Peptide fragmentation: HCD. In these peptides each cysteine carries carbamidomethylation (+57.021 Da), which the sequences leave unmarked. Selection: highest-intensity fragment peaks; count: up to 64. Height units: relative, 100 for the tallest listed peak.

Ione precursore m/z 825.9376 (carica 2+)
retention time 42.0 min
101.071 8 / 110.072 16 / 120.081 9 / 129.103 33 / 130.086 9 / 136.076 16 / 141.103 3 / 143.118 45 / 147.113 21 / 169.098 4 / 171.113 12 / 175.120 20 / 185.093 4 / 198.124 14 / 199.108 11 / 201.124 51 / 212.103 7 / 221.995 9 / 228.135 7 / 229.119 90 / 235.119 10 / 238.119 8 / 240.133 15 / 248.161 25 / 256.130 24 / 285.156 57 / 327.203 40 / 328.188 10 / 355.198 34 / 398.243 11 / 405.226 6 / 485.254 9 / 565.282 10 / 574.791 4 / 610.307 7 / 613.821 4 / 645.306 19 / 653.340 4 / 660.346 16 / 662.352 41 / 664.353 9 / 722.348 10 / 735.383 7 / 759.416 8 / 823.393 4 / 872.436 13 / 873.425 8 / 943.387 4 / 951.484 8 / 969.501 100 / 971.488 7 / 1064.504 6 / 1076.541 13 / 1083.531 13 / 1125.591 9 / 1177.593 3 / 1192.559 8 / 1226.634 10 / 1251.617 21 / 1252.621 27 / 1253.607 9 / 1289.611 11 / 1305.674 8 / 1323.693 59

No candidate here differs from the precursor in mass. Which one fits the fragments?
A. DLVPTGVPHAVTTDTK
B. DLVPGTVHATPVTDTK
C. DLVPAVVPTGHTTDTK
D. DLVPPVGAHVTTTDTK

Selected: A, DLVPTGVPHAVTTDTK. b and y ions matched in the spectrum: 14 for A, 11 for B, 9 for C and 9 for D.

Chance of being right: 0.99
Ion assignments: immonium H (110.072), y1-H2O (129.103), y1-NH3 (130.086), AV-CO internal (143.118), y1 (147.113), AV internal (171.113), PT internal (199.108), a2 (201.124), b2 (229.119), PH internal (235.119), PTG-H2O internal (238.119), y2 (248.161), PTG internal (256.130), b3 (328.188), VPTG internal (355.198), VPHA internal (405.226), y9++ (485.254), y5 (565.282), y12++ (613.821), y13-H2O++ (653.340), y13++ (662.352), y6 (664.353), y7 (735.383), y15-H2O++ (759.416), y9-H2O (951.484), y9 (969.501), y11 (1125.591), y12 (1226.634), y13-H2O (1305.674), y13 (1323.693)